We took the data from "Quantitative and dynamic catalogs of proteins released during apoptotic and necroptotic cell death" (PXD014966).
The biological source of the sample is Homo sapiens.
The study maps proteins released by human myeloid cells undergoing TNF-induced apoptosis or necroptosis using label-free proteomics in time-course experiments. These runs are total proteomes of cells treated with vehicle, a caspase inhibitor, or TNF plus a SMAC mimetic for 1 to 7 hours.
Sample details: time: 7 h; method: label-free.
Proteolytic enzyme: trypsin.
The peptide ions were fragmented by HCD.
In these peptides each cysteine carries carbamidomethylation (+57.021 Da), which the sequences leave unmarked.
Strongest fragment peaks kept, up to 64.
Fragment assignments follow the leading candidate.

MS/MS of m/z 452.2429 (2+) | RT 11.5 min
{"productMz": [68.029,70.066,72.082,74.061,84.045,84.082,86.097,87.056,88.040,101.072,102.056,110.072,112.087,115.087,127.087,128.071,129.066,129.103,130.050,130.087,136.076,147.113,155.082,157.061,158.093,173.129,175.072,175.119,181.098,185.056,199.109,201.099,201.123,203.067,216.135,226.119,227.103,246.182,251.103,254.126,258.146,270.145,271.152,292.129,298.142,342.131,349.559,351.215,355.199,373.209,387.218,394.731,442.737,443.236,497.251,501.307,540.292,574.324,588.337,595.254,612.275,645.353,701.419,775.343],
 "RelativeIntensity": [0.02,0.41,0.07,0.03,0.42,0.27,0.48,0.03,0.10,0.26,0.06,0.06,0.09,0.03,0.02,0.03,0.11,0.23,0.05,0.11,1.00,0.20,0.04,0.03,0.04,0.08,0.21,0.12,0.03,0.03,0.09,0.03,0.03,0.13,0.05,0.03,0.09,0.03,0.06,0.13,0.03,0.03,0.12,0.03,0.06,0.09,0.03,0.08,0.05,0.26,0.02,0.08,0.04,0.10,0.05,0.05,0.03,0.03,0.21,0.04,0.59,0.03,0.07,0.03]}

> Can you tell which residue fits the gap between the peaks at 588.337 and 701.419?
A gap of 113.082 fits leucine or isoleucine (L/I), residue mass 113.084.

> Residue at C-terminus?
K, lysine.

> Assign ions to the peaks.
  147.113 y1 +K
  373.209 y3 +PE
  501.307 y4 +K
  588.337 y5 +S
  701.419 y6 +L
  351.215 y6 2+
  394.731 y7 2+ +S
  203.067 b2 +DS
  129.103 y1-H2O
  130.087 y1-NH3
  258.146 y2-H2O
  355.199 y3-H2O
  185.056 b2-H2O
  298.142 b3-H2O
  88.040 a1
  175.072 a2
  443.236 precursor-H2O 2+
  70.066 P immonium
  84.045 E-H2O immonium
  84.082 K-NH3 immonium
  86.097 L/I immonium
  102.056 E immonium

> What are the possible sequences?
  DSLSKPEK (99%)

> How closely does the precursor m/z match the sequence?
From the calculated m/z, 452.2427, an error of +0.4 ppm follows.

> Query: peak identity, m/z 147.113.
Peak m/z 147.113 -> y1: the last residue (K), charge 1+.